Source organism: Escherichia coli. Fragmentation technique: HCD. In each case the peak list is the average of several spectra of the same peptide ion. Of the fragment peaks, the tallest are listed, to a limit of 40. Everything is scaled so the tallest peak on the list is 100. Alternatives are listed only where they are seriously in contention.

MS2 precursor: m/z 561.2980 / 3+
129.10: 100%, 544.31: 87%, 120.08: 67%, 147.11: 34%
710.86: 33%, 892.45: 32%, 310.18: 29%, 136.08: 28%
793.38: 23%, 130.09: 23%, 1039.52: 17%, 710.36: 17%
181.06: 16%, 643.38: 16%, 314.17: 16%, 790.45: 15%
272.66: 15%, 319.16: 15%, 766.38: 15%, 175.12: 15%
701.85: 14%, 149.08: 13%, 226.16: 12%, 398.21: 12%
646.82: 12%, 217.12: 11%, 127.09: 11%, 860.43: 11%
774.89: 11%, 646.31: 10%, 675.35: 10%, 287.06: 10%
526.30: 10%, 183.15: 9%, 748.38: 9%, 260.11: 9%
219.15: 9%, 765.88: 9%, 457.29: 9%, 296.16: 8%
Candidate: IGYKSEDVFVPKGDK
Match confidence: high
PTMs: none; Elemental formula: C77H120N18O24; Theoretical neutral mass: 1680.8723 Da; Share of listed intensity explained: 62%; Bond coverage: 6 of 14; Source protein: UPF0313 protein YgiQ (ygiQ, Q46861); Position in protein: 621-635; Taxon: Escherichia coli; Residues the ladder does not order: I1-D7, P11-K12, G13-D14
Ion assignments: 129.10: y1-18, 544.31: y5, 120.08: imm. F, 147.11: y1, 892.45: b8, 136.08: imm. Y, 793.38: b7, 130.09: y1-17, 1039.52: b9, 643.38: y6, 790.45: y7, 272.66: y5^2, 319.16: y3, 226.16: internal-PK, 398.21: internal-PKGD, 526.30: y5-18